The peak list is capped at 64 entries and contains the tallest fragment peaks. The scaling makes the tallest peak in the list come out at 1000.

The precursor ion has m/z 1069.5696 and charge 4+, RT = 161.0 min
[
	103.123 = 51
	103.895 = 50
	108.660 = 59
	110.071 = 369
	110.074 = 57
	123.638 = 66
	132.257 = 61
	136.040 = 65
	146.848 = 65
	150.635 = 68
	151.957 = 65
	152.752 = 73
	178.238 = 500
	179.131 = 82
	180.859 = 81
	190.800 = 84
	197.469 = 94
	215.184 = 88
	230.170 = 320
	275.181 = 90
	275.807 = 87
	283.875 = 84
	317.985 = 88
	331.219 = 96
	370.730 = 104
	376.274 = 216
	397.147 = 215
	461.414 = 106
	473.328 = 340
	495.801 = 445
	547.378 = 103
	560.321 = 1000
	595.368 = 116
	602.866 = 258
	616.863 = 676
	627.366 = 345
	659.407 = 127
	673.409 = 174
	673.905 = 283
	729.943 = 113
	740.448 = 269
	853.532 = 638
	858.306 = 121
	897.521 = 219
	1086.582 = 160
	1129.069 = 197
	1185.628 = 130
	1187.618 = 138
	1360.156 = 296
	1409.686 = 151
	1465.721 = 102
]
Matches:
  (+229.16)-TPAQLLHEIILVDDDSDFDDLK(+229.16)GELEEYVQK(+229.16): 90%
Modifications: a TMT 6/10/11-plex tag on the N-terminus, a TMT 6/10/11-plex tag on K22 and a TMT 6/10/11-plex tag on K31; Elemental formula: C183[13C]12H307N40[15N]3O63; Calculated monoisotopic mass: 4274.2455 Da; Species: Felis catus; Order not fixed by the main ion series: P2-Q4, V12-D20, L21-Q30
What each peak is:
m/z 110.071: immonium H
m/z 230.170: tag ion
m/z 331.219: b1+
m/z 376.274: y1+
m/z 495.801: b7++
m/z 560.321: b8++
m/z 616.863: b9++
m/z 627.366: b4+
m/z 673.409: b10++
m/z 673.905: b10++ iso1
m/z 729.943: b11++
m/z 740.448: b5+
m/z 853.532: b6+
m/z 897.521: y11++
m/z 1465.721: y21++

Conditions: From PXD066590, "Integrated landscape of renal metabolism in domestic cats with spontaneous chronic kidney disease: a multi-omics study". The material is from Felis catus. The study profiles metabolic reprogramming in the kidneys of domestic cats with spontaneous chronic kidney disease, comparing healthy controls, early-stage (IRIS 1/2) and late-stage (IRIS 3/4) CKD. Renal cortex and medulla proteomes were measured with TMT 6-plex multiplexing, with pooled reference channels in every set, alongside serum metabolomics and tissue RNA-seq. Experimental condition: material: kidney cortex. The protease used was trypsin. Instrument of acquisition: Orbitrap Fusion Lumos.